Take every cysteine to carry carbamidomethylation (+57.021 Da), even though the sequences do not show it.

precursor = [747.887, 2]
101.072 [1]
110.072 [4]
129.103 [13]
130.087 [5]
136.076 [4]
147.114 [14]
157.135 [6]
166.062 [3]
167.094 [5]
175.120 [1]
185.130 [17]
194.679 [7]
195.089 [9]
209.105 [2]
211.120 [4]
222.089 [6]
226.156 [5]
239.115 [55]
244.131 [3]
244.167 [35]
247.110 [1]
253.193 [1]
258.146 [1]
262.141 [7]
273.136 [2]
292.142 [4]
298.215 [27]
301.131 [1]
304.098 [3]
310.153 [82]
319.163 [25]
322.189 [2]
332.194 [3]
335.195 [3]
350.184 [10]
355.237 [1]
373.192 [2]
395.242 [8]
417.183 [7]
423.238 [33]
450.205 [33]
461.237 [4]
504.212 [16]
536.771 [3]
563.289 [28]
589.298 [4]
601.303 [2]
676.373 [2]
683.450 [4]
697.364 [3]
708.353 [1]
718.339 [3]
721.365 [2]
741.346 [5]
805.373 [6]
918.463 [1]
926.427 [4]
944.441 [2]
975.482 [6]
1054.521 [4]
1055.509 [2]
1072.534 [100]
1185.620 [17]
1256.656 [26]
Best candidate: THALPGLSEQEGQK
Estimated probability: 0.99
Elemental formula: C63H103N19O23; Calculated mass: 1493.7474 Da; Bonds covered: 12 of 13; From protein: Glypican-1 (GPC1, P35052); Location: 515-528
Peak assignments: {"y1": 147.114, "y3": 332.194, "y4": 461.237, "y5": 589.298, "y6": 718.339, "y7": 805.373, "y8": 918.463, "y9": 975.482, "y10": 1072.534, "y10^2": 536.771, "y11": 1185.620, "y12": 1256.656, "y13^2": 697.364, "b2": 239.115, "b3": 310.153, "b4": 423.238, "y1-H2O": 129.103, "y1-NH3": 130.087, "y2-NH3": 258.146, "y10-H2O": 1054.521, "y10-NH3": 1055.509, "b3-H2O": 292.142, "a2": 211.120, "a4": 395.242, "internal-AL-CO": 157.135, "internal-AL": 185.130, "internal-HA": 209.105, "internal-HAL": 322.189, "immonium Q": 101.072, "immonium H": 110.072}

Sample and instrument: The specimen is from Homo sapiens. Conditions of this sample: material: saliva; clinical group: healthy; fraction: 2. Spectra were acquired by HCD fragmentation.